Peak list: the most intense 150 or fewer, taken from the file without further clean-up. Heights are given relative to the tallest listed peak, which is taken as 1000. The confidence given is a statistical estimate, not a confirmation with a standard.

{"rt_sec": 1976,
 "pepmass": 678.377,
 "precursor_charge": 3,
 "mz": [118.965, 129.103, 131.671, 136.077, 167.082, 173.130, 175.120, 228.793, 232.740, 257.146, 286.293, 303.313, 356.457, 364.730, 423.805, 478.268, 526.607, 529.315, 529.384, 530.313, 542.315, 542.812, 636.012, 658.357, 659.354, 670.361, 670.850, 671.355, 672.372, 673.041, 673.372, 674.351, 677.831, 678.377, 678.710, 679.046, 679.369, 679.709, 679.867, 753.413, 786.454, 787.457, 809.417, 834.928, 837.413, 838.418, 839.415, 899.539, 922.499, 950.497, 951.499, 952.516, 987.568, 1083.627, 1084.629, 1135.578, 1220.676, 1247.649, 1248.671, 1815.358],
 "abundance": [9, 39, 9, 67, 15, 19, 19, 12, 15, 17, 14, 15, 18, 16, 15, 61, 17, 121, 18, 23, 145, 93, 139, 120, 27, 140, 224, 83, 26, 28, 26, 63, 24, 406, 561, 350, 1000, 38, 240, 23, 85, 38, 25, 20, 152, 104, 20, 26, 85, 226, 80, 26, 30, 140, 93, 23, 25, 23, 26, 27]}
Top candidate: TRLESSYLPSIKEPERK, probability 90%
Mods: none | Calculated mass: 2032.0953 Da | Intensity explained: 54% | Bond coverage: 7 of 16 | Organism: Homo sapiens | Measured neutral mass: 2032.109 Da | Stretches of unproven order: T1-S6, P9-S10, P14-K17
Matched peaks: y(4) at 529.315 | y(5) at 658.357 | y(6) at 786.454 | y(7) at 899.539 | y(9) at 1083.627 | y(9)^2 at 542.315 | b(6) at 674.351 | b(7) at 837.413 | b(8) at 950.497 | y(1)-18 at 129.103 | a(7) at 809.417 | precursor-18^3 at 672.372 | precursor^3 at 678.377 | immonium Y at 136.077 | y(9)^2 M+1 at 542.812 | precursor^3 M+1 at 678.710 | precursor^3 M+2 at 679.046 | y(6) M+1 at 787.457 | b(7) M+1 at 838.418 | b(7) M+2 at 839.415 | b(8) M+1 at 951.499 | y(9) M+1 at 1084.629

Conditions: The sample is from Homo sapiens. The digesting enzyme was trypsin. Fragmented using HCD.